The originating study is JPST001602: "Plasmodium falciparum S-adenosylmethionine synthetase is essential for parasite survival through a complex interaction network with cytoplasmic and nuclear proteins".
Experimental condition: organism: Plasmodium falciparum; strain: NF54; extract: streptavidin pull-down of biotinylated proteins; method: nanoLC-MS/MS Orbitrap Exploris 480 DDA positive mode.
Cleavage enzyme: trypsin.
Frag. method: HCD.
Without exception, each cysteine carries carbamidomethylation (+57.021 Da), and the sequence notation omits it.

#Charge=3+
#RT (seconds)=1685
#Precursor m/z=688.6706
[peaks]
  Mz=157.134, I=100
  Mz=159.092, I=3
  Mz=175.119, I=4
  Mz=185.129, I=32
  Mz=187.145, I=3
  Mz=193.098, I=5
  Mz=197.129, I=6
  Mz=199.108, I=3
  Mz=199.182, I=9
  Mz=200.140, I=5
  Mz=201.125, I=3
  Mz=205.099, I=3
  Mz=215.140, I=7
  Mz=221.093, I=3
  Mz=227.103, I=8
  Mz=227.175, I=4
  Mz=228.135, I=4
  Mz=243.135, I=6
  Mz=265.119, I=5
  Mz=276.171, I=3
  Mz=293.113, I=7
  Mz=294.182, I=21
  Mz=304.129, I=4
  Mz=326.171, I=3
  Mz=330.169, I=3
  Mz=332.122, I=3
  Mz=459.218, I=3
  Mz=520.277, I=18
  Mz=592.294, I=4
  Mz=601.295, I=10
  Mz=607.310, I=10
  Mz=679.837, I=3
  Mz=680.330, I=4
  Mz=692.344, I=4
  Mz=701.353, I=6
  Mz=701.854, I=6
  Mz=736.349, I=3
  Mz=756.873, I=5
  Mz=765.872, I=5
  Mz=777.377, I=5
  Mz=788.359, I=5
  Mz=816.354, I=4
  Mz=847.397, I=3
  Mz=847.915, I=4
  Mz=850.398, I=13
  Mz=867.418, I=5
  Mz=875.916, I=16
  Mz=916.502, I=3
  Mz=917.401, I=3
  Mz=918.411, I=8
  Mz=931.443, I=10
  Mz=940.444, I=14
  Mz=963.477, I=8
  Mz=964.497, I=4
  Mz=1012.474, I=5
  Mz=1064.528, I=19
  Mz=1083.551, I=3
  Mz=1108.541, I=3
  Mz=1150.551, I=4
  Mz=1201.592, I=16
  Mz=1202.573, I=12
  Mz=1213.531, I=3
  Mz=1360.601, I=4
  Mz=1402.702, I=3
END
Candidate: ALEGYESLHTINESPEFK (confidence 0.99)
Modified residues: none
Theoretical neutral mass: 2062.9848 Da
Error: +2.5 ppm
Bonds covered: 13 of 17
Peptide ends: one end was not made by the enzyme
Order not shown by the fragments: A1-L2, S7-L8, P15-E16, F17-K18
Ion assignments: 157.134 a2, 185.129 b2, 294.182 y2, 1064.528 y9, 520.277 y4, 1201.592 y10, 875.916 y15^2+, 940.444 y16^2+, 850.398 y7, 607.310 y5, 601.295 y10^2+, 931.443 y16-H2O^2+, 963.477 y8, 227.103 internal-PE, 215.140 internal-TI, 293.113 internal-YE, 243.135 internal-LE, 701.854 y12^2+ iso1, 197.129 internal-TI-H2O, 701.353 y12^2+, 265.119 internal-YE-CO, 200.140 internal-IN-CO, 765.872 y13^2+, 756.873 y13-H2O^2+, 193.098 internal-GY-CO, 228.135 internal-IN, 692.344 y12-H2O^2+, 592.294 y10-H2O^2+, 276.171 y2-H2O, 330.169 internal-ESL, 187.145 internal-TI-CO, 847.397 y14^2+, 736.349 y6, 199.108 internal-PE-CO, 221.093 internal-GY, 201.125 internal-SL